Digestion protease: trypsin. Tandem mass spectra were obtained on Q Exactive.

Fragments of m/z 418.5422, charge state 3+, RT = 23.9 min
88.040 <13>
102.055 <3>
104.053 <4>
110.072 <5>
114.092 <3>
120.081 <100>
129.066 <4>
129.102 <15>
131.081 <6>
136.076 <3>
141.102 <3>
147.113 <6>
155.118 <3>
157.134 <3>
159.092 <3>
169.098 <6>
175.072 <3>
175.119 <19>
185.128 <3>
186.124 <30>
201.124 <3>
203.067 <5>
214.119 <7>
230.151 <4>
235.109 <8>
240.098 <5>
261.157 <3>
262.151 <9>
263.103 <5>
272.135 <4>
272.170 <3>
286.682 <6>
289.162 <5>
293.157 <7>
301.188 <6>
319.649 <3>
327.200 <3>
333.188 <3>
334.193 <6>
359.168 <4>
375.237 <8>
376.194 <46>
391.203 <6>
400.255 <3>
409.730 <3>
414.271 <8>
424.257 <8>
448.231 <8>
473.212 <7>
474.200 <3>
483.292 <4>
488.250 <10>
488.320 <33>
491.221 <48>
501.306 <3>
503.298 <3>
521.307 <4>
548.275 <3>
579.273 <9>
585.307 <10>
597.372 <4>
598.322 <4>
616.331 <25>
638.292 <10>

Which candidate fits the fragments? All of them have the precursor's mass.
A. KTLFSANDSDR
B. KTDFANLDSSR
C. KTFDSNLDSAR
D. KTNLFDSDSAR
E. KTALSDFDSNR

It's E: KTALSDFDSNR. Per candidate, the matched b and y ions number 2 for A, 3 for B, 4 for C, 3 for D and 11 for E.

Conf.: 99%
Interpreted peaks:
* 88.040 = Imm-D
* 120.081 = Imm-F
* 157.134 = AL-CO internal
* 175.072 = SD-CO internal
* 175.119 = y1+
* 185.128 = AL internal
* 201.124 = LS internal
* 203.067 = SD internal
* 230.151 = b2+
* 235.109 = DF-CO internal
* 263.103 = DF internal
* 272.135 = y2-NH3+
* 289.162 = y2+
* 301.188 = b3+
* 319.649 = y5++
* 359.168 = y3-NH3+
* 376.194 = y3+
* 414.271 = b4+
* 473.212 = y4-H2O+
* 474.200 = y4-NH3+
* 483.292 = b5-H2O+
* 491.221 = y4+
* 501.306 = b5+
* 598.322 = b6-H2O+
* 616.331 = b6+
* 638.292 = y5+